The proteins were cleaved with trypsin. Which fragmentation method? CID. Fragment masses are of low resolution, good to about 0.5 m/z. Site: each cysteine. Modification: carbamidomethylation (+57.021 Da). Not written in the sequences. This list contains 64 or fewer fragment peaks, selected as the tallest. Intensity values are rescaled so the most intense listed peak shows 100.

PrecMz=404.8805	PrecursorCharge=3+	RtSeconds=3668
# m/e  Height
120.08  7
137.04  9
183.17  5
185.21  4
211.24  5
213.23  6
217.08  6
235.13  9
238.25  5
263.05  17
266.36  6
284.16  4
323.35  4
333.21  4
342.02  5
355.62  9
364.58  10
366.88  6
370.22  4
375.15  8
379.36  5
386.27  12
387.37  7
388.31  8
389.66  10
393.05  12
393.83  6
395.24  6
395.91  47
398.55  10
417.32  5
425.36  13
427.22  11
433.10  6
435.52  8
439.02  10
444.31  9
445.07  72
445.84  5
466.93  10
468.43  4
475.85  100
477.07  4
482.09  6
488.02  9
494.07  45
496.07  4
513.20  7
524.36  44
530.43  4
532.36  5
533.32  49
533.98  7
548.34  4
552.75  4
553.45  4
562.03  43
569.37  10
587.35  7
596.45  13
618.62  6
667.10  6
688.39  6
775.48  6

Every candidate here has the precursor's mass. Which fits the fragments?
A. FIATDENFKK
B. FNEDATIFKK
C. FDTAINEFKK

C
b and y ions with a match: 7 for A, 4 for B and 11 for C.

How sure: very strong
Labelled peaks:
y8^2+: 475.85
y9^2+: 533.32
b7^2+: 395.91
b2: 263.05
y7^2+: 425.36
y8-H2O^2+: 466.93
y6^2+: 389.66
a2: 235.13
b5: 548.34
y5^2+: 333.21